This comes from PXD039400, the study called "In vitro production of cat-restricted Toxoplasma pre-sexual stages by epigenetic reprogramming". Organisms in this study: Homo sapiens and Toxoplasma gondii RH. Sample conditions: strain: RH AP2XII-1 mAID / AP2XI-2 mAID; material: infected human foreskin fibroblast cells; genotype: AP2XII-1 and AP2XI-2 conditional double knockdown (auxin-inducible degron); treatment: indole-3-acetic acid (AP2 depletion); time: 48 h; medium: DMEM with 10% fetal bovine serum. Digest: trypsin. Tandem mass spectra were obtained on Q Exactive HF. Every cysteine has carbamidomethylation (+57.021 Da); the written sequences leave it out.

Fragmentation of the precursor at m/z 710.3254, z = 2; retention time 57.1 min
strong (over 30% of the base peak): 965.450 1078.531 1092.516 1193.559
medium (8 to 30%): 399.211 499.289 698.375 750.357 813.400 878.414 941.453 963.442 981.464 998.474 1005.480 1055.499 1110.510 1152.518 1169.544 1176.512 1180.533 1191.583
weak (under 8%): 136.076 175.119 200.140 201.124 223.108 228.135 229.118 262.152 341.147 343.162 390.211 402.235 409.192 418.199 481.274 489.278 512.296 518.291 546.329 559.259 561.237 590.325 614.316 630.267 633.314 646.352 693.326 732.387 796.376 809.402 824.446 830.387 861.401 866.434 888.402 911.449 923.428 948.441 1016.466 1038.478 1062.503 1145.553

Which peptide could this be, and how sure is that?
SYNNQDWLHSR
Confidence: firm, 99%

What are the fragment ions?
mz,ion
698.375,y5
1169.544,y9
813.400,y6
1055.499,y8
1152.518,y9-NH3
941.453,y7
399.211,y3
512.296,y4
223.108,a2
1038.478,y8-NH3
262.152,y2
175.119,y1
796.376,y6-NH3
136.076,imm. Y
Further peaks fit a co-eluting peptide: NIDLSQCTVNTR (2+, m/z 710.85): b2 228.135, b3 343.162, y3 390.211, y4 489.278, y5 590.325, y6 750.357, y7 878.414, y8 965.450, y9 1078.531, y10 1193.559